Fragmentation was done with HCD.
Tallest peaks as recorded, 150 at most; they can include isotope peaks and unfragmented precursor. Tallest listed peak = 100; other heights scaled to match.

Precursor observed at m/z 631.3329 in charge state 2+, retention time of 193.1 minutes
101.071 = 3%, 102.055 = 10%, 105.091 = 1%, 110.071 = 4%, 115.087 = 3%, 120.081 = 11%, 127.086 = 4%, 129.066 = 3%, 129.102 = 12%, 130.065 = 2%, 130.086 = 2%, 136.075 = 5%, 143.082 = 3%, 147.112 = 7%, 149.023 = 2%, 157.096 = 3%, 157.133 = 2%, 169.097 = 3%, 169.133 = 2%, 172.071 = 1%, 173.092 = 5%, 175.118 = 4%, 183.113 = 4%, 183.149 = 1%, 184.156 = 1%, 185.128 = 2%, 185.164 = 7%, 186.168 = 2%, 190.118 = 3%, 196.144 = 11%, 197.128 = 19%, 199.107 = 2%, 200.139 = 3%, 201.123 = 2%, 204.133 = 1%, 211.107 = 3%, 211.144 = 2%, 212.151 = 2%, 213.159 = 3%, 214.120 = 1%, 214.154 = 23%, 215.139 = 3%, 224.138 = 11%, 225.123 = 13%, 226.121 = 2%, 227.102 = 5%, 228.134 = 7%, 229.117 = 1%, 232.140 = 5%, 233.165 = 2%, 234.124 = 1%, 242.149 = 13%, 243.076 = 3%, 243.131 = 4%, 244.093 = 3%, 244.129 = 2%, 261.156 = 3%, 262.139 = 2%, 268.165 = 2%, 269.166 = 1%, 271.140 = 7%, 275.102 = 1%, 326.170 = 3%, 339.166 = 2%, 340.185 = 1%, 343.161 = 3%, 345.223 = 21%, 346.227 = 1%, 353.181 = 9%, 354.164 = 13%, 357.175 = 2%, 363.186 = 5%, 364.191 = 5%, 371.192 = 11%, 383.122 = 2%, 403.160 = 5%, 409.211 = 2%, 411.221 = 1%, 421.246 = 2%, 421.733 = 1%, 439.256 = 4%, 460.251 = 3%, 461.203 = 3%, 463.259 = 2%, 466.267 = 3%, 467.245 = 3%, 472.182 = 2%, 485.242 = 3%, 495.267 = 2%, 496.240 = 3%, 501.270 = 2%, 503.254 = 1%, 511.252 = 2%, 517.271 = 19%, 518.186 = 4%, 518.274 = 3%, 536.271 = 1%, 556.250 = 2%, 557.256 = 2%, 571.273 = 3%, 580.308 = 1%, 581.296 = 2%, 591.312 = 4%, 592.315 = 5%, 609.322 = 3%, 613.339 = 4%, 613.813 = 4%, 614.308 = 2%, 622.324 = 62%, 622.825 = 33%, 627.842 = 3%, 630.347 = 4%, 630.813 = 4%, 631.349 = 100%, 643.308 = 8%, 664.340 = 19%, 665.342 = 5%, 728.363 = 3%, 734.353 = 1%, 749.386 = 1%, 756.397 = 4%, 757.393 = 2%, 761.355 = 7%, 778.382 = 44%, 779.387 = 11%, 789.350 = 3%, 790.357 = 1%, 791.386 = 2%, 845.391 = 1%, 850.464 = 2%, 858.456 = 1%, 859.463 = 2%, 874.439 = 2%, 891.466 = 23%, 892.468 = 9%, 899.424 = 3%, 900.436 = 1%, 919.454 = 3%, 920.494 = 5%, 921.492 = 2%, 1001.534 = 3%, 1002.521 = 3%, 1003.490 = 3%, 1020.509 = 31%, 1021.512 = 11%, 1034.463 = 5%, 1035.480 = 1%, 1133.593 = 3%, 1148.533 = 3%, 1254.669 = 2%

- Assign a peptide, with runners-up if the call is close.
  QLEINFGDLGR [90%]

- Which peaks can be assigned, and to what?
  101.07 → a1
102.06 → imm. E
120.08 → imm. F
175.12 → y1
200.14 → int. IN-CO
201.12 → int. DL-CO
214.15 → a2
215.14 → int. LE-CO
224.14 → b2-H2O
225.12 → b2-NH3
228.13 → int. IN
229.12 → int. DL
232.14 → y2
242.15 → b2
243.13 → int. LE
339.17 → int. EIN-H2O
343.16 → int. GDLG
345.22 → y3
346.23 → y3 M+1
353.18 → b3-H2O
354.16 → b3-NH3
357.18 → int. EIN
371.19 → b3
460.25 → y4
466.27 → b4-H2O
467.25 → b4-NH3
517.27 → y5
518.27 → y5 M+1
580.31 → b5-H2O
581.30 → b5-NH3
622.32 → precursor-H2O(2+)
622.83 → precursor-H2O(2+) M+1
664.34 → y6
665.34 → y6 M+1
728.36 → b6-NH3
761.36 → y7-NH3
778.38 → y7
779.39 → y7 M+1
874.44 → y8-NH3
891.47 → y8
892.47 → y8 M+1
899.42 → b8-H2O
900.44 → b8-H2O M+1
1003.49 → y9-NH3
1020.51 → y9
1021.51 → y9 M+1
1133.59 → y10

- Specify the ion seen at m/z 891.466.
  m/z 891.466 is due to y8, that is, the last 8 residues (INFGDLGR), charge 1+.

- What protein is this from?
  SERPINE1 mRNA-binding protein 1 (SERBP1, Q8NC51), residues 354 to 364.